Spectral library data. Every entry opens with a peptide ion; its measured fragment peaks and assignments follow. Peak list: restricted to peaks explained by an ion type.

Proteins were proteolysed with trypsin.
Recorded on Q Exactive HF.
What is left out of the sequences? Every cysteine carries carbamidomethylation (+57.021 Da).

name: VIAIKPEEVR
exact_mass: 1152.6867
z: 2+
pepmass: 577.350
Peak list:
102.055=27% "imm E"
175.119=88% "y1"
185.165=68% "a2"
213.160=54% "b2"
274.186=32% "y2"
284.196=61% "b3"
629.324=100% "y5"
757.420=44% "y6"
870.505=20% "y7"
941.542=59% "y8"
Chance of being right: 0.99

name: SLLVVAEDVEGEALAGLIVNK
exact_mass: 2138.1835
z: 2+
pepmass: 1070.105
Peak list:
129.102=31% "y1-H2O"
147.113=21% "y1"
171.113=11% "internal-VA"
173.128=23% "a2"
185.165=15% "internal-LV-CO"
201.123=74% "b2"
213.160=20% "internal-LV"
227.175=12% "internal-LL"
229.118=11% "internal-VE"
242.150=13% "internal-LAG"
244.130=11% "y2-NH3"
261.155=40% "y2"
314.207=100% "b3"
360.225=32% "y3"
395.266=12% "b4-H2O"
413.276=63% "b4"
415.180=11% "internal-VAED"
473.309=29% "y4"
512.347=18% "b5"
643.415=30% "y6"
714.459=24% "y7"
898.580=11% "y9"
1084.644=28% "y11"
1213.683=20% "y12"
1427.768=11% "y14"
1627.849=18% "y16"
Chance of being right: 0.99

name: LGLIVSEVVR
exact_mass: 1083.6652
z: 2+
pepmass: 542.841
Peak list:
102.055=10% "imm E"
143.117=21% "a2"
171.112=22% "b2"
175.118=64% "y1"
284.196=43% "b3"
589.328=57% "y5"
688.396=100% "y6"
801.478=46% "y7"
971.580=24% "y9"
Chance of being right: 0.99